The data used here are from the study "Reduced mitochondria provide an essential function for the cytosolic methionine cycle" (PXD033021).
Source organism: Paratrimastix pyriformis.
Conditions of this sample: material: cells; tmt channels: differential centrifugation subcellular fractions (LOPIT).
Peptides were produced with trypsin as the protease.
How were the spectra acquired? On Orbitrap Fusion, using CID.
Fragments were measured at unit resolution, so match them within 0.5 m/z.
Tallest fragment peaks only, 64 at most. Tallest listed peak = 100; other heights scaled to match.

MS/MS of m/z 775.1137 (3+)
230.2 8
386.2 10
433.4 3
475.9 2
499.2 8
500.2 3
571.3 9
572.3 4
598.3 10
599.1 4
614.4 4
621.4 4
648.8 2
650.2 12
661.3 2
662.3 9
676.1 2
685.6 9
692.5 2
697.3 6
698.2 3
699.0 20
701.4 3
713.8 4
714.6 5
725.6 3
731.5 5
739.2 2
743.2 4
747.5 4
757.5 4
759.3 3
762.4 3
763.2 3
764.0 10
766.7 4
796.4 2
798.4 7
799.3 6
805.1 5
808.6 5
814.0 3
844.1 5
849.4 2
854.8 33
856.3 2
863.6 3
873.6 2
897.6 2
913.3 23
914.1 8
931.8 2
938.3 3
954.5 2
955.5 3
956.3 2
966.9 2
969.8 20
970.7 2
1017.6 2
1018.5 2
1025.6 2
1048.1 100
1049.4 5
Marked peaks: 230.2: y2 +PN, 386.2: y3 +R, 499.2: y4 +I, 598.3: y5 +V, 798.4: y7 +TV, 897.6: y8 +V, 954.5: y9 +G, 1025.6: y10 +A, 571.3: b3 +[+229.1629]-EVI, 1017.6: b7, 650.2: b10(2+) +PLA, 685.6: b11(2+) +A, 913.3: b16(2+), 969.8: b17(2+) +I, 1048.1: b18(2+) +R, 854.8: b15-H2O(2+), 500.2: y4 iso1, 572.3: b3 iso1
Peptide: [+229.1629]-EVIPFDSPLAAGVTVVIRPN
Est. probability: 99%
Share of listed intensity explained: 59%
Cleavages seen: 10 of 19
Species: Paratrimastix pyriformis
Cleavage: one end was not made by the enzyme
Residues whose order the peaks leave open: E1-I3, P4-S7, P8-A10, T14-V15, P19-N20